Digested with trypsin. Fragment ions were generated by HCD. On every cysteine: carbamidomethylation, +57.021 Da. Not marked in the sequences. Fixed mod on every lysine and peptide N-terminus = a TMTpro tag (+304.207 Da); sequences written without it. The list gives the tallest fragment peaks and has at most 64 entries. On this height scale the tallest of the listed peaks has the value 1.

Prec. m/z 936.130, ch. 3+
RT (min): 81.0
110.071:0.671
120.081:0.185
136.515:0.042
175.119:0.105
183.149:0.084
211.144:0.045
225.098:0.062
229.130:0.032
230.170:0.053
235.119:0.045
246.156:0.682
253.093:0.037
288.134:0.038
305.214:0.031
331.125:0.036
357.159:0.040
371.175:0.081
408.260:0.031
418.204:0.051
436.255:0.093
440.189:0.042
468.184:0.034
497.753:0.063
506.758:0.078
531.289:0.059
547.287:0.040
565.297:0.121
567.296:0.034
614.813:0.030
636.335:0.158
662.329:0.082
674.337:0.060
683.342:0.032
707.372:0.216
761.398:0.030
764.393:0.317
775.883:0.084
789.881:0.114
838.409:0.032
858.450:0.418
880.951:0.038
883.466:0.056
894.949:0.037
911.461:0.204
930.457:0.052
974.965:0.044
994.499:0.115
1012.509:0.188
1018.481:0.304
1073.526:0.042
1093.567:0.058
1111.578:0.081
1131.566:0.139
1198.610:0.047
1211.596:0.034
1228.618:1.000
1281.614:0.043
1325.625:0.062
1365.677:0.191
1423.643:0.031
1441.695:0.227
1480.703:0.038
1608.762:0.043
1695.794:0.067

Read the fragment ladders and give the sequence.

With m/z 936.130 and charge 3+, the precursor has a neutral mass of 2805.368 Da.

y series, C-terminal end first, starting from the mass of water plus a proton (19.018):
y1 175.119: +156.101 = R
y2 246.156: +71.037 = A
y4 418.204: +172.048 = tentatively D + G, order unknown
y5 531.289: +113.085 = L/I
y6 662.329: +131.040 = M
y7 761.398: +99.069 = V
y8 858.450: +97.052 = P
y9 1018.481: +160.031 = C(+57.02)
y10 1131.566: +113.085 = L/I
y11 1228.618: +97.052 = P
y12 1365.677: +137.059 = H
y13 1480.703: +115.026 = D
y? 1608.762: +128.059 = tentatively Q, or A + G, order unknown
y? 1695.794: +87.032 = S
Interval from the last y ion to the full peptide (MH+): 1110.58 = a stretch that the mass alone does not identify

b-ion ladder, read starting at the N-terminus, from a single proton (1.007):
b1 436.255: +435.248 = M with the terminal +304.21
b2 565.297: +129.042 = E
b3 636.335: +71.038 = A
b4 707.372: +71.037 = A
b5 764.393: +57.021 = G
b6 911.461: +147.068 = F
b7 1012.509: +101.048 = T
b8 1111.578: +99.069 = V
b9 1198.610: +87.032 = S
b? 1441.695: +243.085 = tentatively D + Q, or E + N, or G + W, order unknown

Partial sequence: MEAAGFTVS<gap 128.059>DHPLCPVML<gap 172.048>AR. Mass does not tell L from I, so L stands for either.

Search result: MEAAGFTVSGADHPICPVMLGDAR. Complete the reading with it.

- GA: calculated 128.059, observed 128.059
- GD: calculated 172.048, observed 172.048
Total: 2805.357 Da calculated, 2805.368 Da from the precursor.

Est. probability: 99%
Fragment matches:
110.071 → immonium H
120.081 → immonium F
175.119 → y1+
183.149 → internal-PI-CO
211.144 → internal-PI
225.098 → internal-DH-CO
229.130 → y2-NH3+
235.119 → internal-HP
246.156 → y2+
253.093 → internal-DH
305.214 → intact tag
331.125 → internal-SGAD
357.159 → internal-CPV
371.175 → internal-PIC
408.260 → a1+
418.204 → y4+
436.255 → b1+
531.289 → y5+
547.287 → b2-H2O+
565.297 → b2+
567.296 → internal-PICPV
614.813 → y11++
636.335 → b3+
662.329 → y6+
674.337 → y12-H2O++
683.342 → y12++
707.372 → b4+
761.398 → y7+
764.393 → b5+
789.881 → b13++
838.409 → b14++
858.450 → y8+
883.466 → a6+
894.949 → b15++
911.461 → b6+
930.457 → precursor-NH3+++
974.965 → b16++
994.499 → b7-H2O+
1012.509 → b7+
1018.481 → y9+
1093.567 → b8-H2O+
1111.578 → b8+
1131.566 → y10+
1198.610 → b9+
1211.596 → y11-NH3+
1228.618 → y11+
1365.677 → y12+
1441.695 → b12+
1480.703 → y13+
1608.762 → y15+
1695.794 → y16+